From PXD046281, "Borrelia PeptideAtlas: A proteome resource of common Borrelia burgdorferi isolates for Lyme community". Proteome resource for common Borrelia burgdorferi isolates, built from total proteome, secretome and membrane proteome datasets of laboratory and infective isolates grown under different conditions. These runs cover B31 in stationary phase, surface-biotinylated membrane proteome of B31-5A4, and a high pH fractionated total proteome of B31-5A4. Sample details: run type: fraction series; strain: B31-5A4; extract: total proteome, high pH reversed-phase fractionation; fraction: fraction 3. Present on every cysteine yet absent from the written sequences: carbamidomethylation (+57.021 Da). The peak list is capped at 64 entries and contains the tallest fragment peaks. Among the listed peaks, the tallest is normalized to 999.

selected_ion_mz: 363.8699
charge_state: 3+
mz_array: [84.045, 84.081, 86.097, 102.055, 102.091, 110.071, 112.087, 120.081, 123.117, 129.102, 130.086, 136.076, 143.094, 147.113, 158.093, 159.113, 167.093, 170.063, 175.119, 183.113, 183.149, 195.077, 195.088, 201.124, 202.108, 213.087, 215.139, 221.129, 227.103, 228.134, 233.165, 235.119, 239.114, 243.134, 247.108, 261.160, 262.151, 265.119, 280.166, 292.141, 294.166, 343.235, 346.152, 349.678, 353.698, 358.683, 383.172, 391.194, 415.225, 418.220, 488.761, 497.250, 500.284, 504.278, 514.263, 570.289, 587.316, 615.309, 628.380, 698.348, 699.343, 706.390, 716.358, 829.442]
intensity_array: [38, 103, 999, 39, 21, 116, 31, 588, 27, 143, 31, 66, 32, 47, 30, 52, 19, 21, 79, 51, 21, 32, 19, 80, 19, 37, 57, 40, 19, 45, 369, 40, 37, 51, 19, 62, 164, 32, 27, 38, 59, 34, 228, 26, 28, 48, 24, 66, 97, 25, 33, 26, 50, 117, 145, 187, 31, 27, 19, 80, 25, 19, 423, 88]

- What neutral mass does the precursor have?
  Mass (neutral) 1088.588 Da, computed as (m/z − 1.00728) × 3.

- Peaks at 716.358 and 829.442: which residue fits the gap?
  Gap of 113.084 observed, consistent with residue mass 113.084 for leucine or isoleucine (L/I).

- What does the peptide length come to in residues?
  A total of 9 residues.

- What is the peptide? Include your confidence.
  * FLIN[Deamidated]PTN[Deamidated]LR (95%)

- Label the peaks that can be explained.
  imm. L/I at 86.097, imm. R-NH3 at 112.087, imm. F at 120.081, y1-NH3+ at 158.093, y1+ at 175.119, int(N[Deamidated]P) at 213.087, a2+ at 233.165, b2+ at 261.160, y6-H2O++ at 349.678, y6++ at 358.683, y7++ at 415.225, y4+ at 504.278, y6-H2O+ at 698.348, y6-H2O+ isotope at 699.343, y6+ at 716.358, y7+ at 829.442

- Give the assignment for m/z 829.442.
  m/z 829.442 = y7+; the last 7 residues (INPTNLR), charge 1+.

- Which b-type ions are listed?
  b2.